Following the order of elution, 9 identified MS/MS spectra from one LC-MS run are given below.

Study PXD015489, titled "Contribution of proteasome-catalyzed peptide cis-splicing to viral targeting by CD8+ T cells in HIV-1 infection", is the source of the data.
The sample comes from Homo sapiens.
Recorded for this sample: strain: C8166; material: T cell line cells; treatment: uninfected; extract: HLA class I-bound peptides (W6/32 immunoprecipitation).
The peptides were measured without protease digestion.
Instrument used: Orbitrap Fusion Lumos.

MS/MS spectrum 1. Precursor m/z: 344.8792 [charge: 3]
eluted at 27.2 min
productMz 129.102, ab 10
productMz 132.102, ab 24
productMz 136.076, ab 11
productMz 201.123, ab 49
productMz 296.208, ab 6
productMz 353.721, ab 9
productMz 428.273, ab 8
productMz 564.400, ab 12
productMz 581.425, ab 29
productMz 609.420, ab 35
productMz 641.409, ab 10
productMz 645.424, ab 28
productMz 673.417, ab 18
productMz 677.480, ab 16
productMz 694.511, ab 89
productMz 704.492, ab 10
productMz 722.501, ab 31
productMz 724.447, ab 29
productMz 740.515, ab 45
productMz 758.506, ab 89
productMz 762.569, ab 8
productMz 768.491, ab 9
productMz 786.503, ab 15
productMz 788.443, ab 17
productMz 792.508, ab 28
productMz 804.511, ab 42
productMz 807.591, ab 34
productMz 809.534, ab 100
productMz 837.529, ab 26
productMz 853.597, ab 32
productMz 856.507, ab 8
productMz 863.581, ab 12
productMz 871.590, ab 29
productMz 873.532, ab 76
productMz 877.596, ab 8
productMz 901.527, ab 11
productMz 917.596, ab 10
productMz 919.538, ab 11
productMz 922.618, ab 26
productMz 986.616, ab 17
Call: DLKRKM(ox)IL [almost certain]
Error: -0.4 ppm
Cleavages seen: 5 of 7
Source protein: DNA replication licensing factor MCM2 (MCM2, P49736)
Precursor neutral mass: 1031.616 Da
Stretches of unproven order: K3-K5
Ion assignments:
mz,ion
132.102,y1
804.511,y6
917.596,y7
641.409,b5
788.443,b6
901.527,b7
740.515,y6-CH4SO
853.597,y7-CH4SO
724.447,b6-CH4SO
837.529,b7-CH4SO
201.123,a2
873.532,a7

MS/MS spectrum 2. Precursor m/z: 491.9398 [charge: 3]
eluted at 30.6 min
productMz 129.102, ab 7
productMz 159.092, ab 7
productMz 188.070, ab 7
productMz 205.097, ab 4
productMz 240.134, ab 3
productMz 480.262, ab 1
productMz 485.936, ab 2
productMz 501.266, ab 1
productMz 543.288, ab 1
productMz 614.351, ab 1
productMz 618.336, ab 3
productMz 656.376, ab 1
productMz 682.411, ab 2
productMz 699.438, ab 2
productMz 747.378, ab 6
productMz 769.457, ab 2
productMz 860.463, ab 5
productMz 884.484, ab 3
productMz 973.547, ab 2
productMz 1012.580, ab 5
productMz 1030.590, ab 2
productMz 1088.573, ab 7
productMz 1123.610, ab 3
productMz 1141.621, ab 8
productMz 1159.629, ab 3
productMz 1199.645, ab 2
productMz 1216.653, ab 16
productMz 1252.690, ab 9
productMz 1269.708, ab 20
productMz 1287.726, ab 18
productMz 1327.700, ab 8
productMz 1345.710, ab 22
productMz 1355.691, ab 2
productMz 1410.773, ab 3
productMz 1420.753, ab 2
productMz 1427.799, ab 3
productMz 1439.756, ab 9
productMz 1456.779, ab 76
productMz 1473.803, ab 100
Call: KEKDLLEREKW [almost certain]
Error: -0.8 ppm
Cleavages seen: 9 of 10
Source protein: Kazrin (KAZN, Q674X7)
Precursor neutral mass: 1472.798 Da
Stretches of unproven order: E2-K3
Ion assignments:
mz,ion
205.097,y1
618.336,y4
747.378,y5
860.463,y6
973.547,y7
1088.573,y8
1345.710,y10
501.266,b4
614.351,b5
1012.580,b8
1141.621,b9
1269.708,b10
1199.645,y9-NH3
1327.700,y10-H2O
240.134,b2-H2O
1123.610,b9-H2O
1252.690,b10-NH3
485.936,precursor-H2O+++
1473.803,precursor
543.288,internal EREK
159.092,W immonium

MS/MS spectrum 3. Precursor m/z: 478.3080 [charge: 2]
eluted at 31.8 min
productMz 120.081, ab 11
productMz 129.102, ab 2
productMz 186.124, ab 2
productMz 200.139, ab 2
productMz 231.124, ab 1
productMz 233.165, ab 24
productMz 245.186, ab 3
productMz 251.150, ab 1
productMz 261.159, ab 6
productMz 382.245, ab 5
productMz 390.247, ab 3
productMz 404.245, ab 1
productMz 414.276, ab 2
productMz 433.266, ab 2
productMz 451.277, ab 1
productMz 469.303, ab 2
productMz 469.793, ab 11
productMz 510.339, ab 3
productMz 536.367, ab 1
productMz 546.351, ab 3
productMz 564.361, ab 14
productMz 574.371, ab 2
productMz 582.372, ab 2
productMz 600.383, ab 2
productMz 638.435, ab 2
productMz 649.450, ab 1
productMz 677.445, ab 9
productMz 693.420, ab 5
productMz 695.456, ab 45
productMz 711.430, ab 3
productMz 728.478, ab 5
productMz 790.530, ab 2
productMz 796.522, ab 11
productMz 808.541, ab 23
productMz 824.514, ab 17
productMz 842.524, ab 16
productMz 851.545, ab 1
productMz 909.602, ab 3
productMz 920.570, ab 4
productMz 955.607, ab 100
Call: FLGKKHLL [almost certain]
Error: -0.0 ppm
Cleavages seen: 7 of 7
Source protein: Trafficking protein particle complex subunit 2 (TRAPPC2, P0DI81)
Precursor neutral mass: 954.601 Da
Stretches of unproven order: none
Ion assignments:
mz,ion
245.186,y2
382.245,y3
510.339,y4
638.435,y5
695.456,y6
808.541,y7
261.159,b2
574.371,b5
711.430,b6
824.514,b7
693.420,b6-H2O
404.245,b7-NH3++
233.165,a2
796.522,a7
469.303,precursor-H2O++
469.793,precursor-NH3++
955.607,precursor
186.124,internal GK
251.150,internal HL
451.277,internal GKKH
120.081,F immonium

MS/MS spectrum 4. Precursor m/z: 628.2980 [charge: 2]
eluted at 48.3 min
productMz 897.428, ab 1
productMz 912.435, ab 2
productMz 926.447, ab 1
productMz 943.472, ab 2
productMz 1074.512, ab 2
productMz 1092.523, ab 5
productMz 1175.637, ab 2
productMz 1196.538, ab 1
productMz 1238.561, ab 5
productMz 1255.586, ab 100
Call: RSDRLWEMY [highly likely]
Error: -0.1 ppm
Cleavages seen: 3 of 8
Source protein: Pre-mRNA-processing factor 39 (PRPF39, Q86UA1)
Precursor neutral mass: 1254.581 Da
Stretches of unproven order: R1-D3, R4-E7
Ion assignments:
mz,ion
897.428,y6
943.472,b7
1074.512,b8
926.447,b7-NH3
1255.586,precursor

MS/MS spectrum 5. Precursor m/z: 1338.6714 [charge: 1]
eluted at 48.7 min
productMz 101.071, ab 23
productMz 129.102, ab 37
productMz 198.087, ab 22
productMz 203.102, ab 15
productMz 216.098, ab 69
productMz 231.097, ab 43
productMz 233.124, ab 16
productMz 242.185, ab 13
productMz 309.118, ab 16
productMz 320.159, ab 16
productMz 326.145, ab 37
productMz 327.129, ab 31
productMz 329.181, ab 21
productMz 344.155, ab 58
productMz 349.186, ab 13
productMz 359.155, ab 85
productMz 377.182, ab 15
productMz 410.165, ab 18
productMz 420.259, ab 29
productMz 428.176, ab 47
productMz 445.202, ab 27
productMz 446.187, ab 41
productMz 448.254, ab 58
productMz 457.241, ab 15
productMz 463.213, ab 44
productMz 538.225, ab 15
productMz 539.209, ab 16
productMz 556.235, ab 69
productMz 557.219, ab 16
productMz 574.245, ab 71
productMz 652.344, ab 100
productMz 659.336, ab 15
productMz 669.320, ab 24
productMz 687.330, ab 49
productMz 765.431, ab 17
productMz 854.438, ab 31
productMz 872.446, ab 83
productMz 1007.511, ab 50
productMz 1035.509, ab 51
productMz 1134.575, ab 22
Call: TEQSQIKGYVW [almost certain]
Error: +1.9 ppm
Cleavages seen: 8 of 10
Source protein: Gamma-secretase subunit PEN-2 (PSENEN, Q9NZ42)
Precursor neutral mass: 1337.664 Da
Stretches of unproven order: T1-E2, K7-G8
Ion assignments:
mz,ion
652.344,y5
765.431,y6
231.097,b2
359.155,b3
446.187,b4
574.245,b5
687.330,b6
872.446,b8
1035.509,b9
1134.575,b10
556.235,b5-H2O
557.219,b5-NH3
669.320,b6-H2O
854.438,b8-H2O
203.102,a2
659.336,a6
1007.511,a9
198.087,internal QS-H2O
216.098,internal QS
242.185,internal IK
320.159,internal GYV
326.145,internal QSQ-H2O
329.181,internal SQI
344.155,internal QSQ
349.186,internal KGY
448.254,internal KGYV
457.241,internal QSQI
101.071,Q immonium

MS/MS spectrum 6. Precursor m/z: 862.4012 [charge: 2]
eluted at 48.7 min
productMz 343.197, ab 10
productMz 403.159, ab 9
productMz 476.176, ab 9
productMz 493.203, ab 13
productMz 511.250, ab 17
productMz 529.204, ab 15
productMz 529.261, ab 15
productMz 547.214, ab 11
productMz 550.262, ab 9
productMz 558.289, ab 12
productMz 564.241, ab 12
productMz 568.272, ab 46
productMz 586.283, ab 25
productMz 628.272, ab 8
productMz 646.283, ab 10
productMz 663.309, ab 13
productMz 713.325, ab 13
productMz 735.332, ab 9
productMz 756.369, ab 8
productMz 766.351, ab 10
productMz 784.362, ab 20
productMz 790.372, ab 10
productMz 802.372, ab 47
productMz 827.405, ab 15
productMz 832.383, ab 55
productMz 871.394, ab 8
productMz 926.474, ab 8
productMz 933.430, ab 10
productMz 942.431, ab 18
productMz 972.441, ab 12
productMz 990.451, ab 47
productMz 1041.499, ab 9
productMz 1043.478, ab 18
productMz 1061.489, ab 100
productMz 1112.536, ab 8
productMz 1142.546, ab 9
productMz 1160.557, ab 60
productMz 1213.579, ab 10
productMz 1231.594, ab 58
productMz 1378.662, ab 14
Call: GSSNFAVAGTPHSYIDT [almost certain]
Error: +1.7 ppm
Cleavages seen: 9 of 16
Source protein: Beta-secretase 2 (BACE2, Q9Y5Z0)
Precursor neutral mass: 1722.788 Da
Stretches of unproven order: G1-S2, S3-N4, H12-T17
Ion assignments:
mz,ion
735.332,y6
832.383,y7
933.430,y8
990.451,y9
1061.489,y10
1160.557,y11
1231.594,y12
1378.662,y13
790.372,y15++
493.203,b5
564.241,b6
663.309,b7
1043.478,y10-H2O
1142.546,y11-H2O
476.176,b5-NH3
547.214,b6-NH3
646.283,b7-NH3
972.441,b11-NH3
713.325,internal PHSYID

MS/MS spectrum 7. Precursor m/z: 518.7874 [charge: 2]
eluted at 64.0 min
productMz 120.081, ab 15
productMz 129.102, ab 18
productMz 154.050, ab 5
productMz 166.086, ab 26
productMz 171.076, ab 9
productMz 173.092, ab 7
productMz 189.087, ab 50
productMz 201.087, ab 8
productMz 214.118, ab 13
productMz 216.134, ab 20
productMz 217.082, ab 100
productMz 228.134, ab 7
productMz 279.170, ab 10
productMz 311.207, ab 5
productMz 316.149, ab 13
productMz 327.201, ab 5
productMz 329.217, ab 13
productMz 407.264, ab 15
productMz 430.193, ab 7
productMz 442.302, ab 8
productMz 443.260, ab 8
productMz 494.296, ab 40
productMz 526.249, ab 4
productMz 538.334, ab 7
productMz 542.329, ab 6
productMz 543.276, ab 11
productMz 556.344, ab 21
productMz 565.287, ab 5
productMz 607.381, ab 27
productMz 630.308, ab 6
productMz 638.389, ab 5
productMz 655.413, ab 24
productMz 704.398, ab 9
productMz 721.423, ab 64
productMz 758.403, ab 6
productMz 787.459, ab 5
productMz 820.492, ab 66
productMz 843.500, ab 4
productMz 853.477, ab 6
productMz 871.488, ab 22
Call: SEVNLSKLF [almost certain]
Error: +0.2 ppm
Cleavages seen: 7 of 8
Source protein: DNA polymerase alpha catalytic subunit (POLA1, P09884)
Precursor neutral mass: 1035.560 Da
Stretches of unproven order: S1-E2
Ion assignments:
mz,ion
166.086,y1
279.170,y2
407.264,y3
494.296,y4
607.381,y5
721.423,y6
820.492,y7
217.082,b2
316.149,b3
430.193,b4
543.276,b5
630.308,b6
758.403,b7
871.488,b8
704.398,y6-NH3
526.249,b5-NH3
853.477,b8-H2O
189.087,a2
214.118,internal VN
216.134,internal SK
228.134,internal NL
311.207,internal LSK-H2O
327.201,internal VNL
329.217,internal LSK
442.302,internal LSKL
443.260,internal NLSK
120.081,F immonium

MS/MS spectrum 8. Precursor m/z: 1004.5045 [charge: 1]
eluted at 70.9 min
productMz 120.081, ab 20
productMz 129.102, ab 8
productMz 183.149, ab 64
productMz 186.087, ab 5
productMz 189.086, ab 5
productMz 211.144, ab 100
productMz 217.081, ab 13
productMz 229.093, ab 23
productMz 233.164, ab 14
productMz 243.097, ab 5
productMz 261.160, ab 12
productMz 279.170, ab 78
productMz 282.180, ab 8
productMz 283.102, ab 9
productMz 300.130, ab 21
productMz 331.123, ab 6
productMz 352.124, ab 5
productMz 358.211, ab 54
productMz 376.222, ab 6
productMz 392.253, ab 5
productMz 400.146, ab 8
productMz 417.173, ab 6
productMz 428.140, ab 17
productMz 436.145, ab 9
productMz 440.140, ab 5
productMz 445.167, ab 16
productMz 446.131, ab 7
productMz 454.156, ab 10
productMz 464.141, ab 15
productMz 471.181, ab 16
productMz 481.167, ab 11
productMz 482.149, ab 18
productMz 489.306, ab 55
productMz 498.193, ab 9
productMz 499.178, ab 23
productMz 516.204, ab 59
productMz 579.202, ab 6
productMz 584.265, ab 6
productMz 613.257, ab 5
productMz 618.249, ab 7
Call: SENNAPLFI [almost certain]
Error: -0.2 ppm
Cleavages seen: 6 of 8
Source protein: FH1/FH2 domain-containing protein 1 (FHOD1, Q9Y613)
Precursor neutral mass: 1003.497 Da
Stretches of unproven order: S1-E2, F8-I9
Ion assignments:
mz,ion
279.170,y2
392.253,y3
489.306,y4
217.081,b2
331.123,b3
445.167,b4
516.204,b5
613.257,b6
261.160,y2-H2O
428.140,b4-NH3
498.193,b5-H2O
499.178,b5-NH3
189.086,a2
417.173,a4
183.149,internal PL-CO
186.087,internal NA
211.144,internal PL
229.093,internal NN
282.180,internal APL
300.130,internal NNA
358.211,internal PLF
120.081,F immonium

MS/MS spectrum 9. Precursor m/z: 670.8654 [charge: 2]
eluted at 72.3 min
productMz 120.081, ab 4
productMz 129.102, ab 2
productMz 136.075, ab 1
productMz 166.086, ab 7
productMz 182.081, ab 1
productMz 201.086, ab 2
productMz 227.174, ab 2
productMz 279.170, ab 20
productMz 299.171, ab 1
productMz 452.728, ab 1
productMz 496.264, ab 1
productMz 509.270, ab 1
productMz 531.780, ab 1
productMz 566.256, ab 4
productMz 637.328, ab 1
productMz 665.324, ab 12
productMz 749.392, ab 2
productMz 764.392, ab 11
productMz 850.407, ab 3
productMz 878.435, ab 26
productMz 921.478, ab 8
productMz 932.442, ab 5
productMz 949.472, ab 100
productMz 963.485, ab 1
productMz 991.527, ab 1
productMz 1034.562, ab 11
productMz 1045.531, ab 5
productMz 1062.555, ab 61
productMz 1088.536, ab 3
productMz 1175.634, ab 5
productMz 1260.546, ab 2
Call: AEVEHVVNAILF [almost certain]
Error: +2.0 ppm
Cleavages seen: 8 of 11
Source protein: L-xylulose reductase (DCXR, Q7Z4W1)
Precursor neutral mass: 1339.716 Da
Stretches of unproven order: A1-E2, V3-H5
Ion assignments:
mz,ion
166.086,y1
279.170,y2
201.086,b2
566.256,b5
665.324,b6
764.392,b7
878.435,b8
949.472,b9
1062.555,b10
531.780,b10++
1175.634,b11
932.442,b9-NH3
1045.531,b10-NH3
637.328,a6
921.478,a9
1034.562,a10
227.174,internal IL
299.171,internal NAI
120.081,F immonium